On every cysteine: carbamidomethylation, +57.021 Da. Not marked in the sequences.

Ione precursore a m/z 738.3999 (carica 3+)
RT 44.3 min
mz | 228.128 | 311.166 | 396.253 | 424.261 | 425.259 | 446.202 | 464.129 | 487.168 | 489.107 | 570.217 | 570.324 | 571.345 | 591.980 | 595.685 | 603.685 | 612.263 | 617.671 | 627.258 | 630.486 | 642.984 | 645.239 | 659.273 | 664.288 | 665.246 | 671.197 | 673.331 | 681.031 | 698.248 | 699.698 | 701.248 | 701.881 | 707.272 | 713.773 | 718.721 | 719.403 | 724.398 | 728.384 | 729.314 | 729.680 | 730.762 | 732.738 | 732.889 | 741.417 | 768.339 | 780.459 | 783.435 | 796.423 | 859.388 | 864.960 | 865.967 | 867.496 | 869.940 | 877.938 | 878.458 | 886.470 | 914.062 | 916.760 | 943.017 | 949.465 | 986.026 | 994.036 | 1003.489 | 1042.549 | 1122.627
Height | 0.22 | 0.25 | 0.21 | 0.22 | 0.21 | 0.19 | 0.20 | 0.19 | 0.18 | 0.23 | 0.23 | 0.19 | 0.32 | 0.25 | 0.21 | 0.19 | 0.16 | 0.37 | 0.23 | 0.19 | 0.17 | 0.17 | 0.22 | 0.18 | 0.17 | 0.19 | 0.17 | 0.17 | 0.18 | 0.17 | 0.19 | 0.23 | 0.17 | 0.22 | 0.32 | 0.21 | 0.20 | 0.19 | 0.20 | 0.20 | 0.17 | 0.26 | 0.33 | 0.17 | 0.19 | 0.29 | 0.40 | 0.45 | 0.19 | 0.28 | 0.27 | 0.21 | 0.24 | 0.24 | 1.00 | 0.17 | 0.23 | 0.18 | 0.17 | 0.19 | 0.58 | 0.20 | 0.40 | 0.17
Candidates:
1. LNTIYQNNLTK[Carbamyl]SHIEIIR: very low
Observed mass: 2212.178 Da
Peak labels:
y(14)^2: 886.470
y(13)-17^2: 796.423
y(7): 867.496
b(3)-18: 311.166
y(14)-17^2: 877.938
y(9)^2: 570.324
b(4)-18: 424.261
b(2): 228.128
y(6): 780.459
y(15)^2: 943.017
y(9)-17: 1122.627
precursor-17^3: 732.738

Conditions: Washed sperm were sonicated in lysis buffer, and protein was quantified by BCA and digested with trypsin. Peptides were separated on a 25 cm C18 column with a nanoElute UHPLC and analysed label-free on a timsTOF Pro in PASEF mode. Experimental condition: organism: Macaca fascicularis; material: sperm. The protease here was trypsin. Measured on timsTOF Pro.